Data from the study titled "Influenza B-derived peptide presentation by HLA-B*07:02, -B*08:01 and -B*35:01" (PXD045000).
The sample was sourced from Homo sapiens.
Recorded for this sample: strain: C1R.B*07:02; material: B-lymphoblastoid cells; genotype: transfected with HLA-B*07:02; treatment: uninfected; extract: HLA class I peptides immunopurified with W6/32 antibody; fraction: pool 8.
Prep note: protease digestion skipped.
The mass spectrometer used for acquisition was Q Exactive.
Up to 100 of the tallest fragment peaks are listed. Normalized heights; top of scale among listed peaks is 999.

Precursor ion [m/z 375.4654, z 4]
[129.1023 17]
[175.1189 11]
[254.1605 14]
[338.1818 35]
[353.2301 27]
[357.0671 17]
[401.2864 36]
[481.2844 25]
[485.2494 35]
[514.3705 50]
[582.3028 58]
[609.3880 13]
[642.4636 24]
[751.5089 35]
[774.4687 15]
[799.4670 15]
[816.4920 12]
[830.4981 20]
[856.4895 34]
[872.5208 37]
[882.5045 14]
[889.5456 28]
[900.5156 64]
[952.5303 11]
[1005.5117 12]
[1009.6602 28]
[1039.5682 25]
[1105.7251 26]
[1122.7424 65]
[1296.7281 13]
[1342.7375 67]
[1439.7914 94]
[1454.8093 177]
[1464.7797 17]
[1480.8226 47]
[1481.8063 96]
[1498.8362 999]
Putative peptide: RFRSLRTPFYR (confidence 90%)
Precursor mass error: +0.5 ppm | Intensity explained: 58% | Backbone bonds with an ion: 8 of 10 | Observed mass: 1497.832 Da
Assigned peaks: 175.1189 is y1, 338.1818 is y2, 485.2494 is y3, 582.3028 is y4, 952.5303 is y7, 1039.5682 is y8, 1342.7375 is y10, 816.4920 is b6, 799.4670 is b6-NH3, 900.5156 is b7-NH3, 1498.8362 is prec